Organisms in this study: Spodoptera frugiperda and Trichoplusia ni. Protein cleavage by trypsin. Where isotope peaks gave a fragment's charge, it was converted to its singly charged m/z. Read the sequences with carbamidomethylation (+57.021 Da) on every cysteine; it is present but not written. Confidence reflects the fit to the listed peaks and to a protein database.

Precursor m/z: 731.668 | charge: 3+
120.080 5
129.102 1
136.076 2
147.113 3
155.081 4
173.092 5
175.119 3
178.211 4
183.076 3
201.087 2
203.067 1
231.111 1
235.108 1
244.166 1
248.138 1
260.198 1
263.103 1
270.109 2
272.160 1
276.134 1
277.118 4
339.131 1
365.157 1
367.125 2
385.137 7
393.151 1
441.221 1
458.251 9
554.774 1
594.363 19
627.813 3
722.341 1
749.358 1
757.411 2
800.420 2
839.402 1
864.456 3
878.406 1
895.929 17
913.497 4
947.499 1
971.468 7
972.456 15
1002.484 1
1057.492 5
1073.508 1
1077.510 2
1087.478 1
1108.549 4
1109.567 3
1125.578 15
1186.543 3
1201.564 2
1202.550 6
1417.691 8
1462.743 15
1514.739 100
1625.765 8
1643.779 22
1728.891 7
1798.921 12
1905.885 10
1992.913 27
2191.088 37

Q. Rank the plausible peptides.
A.
1. EASDFEPYEPDRVAEPWR 99%

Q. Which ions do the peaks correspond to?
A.
m/z 1514.739: y12
m/z 1992.913: y16
m/z 1643.779: y13
m/z 895.929: y14++
m/z 1125.578: y9
m/z 1905.885: y15
m/z 458.251: y3
m/z 1625.765: y13-H2O
m/z 1417.691: y11
m/z 385.137: b4-H2O
m/z 173.092: a2
m/z 120.080: F immonium
m/z 1108.549: y9-NH3
m/z 913.497: y7
m/z 277.118: internal FE
m/z 183.076: b2-H2O
m/z 175.119: y1
m/z 627.813: y10++
m/z 136.076: Y immonium
m/z 201.087: b2
m/z 270.109: b3-H2O
m/z 263.103: internal DF
m/z 235.108: internal DF-CO
m/z 554.774: y9-NH3++
m/z 203.067: internal SD
m/z 441.221: y3-NH3
m/z 749.358: y12-NH3++

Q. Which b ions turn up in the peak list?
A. b2.

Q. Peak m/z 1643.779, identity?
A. The ion observed at m/z 1643.779 is y13. It represents the last 13 residues (EPYEPDRVAEPWR), charge 1+.

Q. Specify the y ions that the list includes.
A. y1, y3, y7, y9, y10, y11, y12, y13, y14, y15 and y16.

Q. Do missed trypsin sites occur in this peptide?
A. It contains 1, located after R12.